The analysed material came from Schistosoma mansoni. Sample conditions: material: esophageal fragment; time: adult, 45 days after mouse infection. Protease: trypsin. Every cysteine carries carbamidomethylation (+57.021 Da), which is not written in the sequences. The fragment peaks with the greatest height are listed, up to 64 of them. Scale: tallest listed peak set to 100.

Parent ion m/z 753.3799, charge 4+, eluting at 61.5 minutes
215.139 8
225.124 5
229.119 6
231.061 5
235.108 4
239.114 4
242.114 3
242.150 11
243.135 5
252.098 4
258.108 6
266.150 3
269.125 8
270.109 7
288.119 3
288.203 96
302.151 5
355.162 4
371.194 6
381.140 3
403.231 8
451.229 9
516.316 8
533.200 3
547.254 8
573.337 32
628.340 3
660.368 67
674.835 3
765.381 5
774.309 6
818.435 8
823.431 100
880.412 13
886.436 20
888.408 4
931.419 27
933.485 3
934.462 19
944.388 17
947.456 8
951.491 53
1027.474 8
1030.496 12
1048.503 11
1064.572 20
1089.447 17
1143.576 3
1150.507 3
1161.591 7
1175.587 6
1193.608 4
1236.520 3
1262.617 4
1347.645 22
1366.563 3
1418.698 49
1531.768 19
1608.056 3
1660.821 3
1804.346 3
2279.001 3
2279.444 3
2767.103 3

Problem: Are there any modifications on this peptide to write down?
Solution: Nope.

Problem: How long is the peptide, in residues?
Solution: 27 residues in total.

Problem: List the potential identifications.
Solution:
  ISIEHTHETLGEALQGTELQYSGIDIR	high, 90%

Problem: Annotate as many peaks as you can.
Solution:
823.431	y7
288.203	y2
660.368	y6
951.491	y8
1418.698	b13
573.337	y5
1347.645	b12
1064.572	y9
934.462	y8-NH3
1531.768	b14
1030.496	b9-H2O
1048.503	b9
242.150	int(LQ)
947.456	b8
215.139	int(TL)
403.231	y3
516.316	y4
270.109	int(GTE-H2O)
1161.591	b10
229.119	int(ID)
371.194	int(ELQ)
258.108	int(GEA)
243.135	int(IE)
225.124	int(IE-H2O)
239.114	int(HT)
1193.608	y10
1143.576	b10-H2O
288.119	int(GTE)
933.485	y8-H2O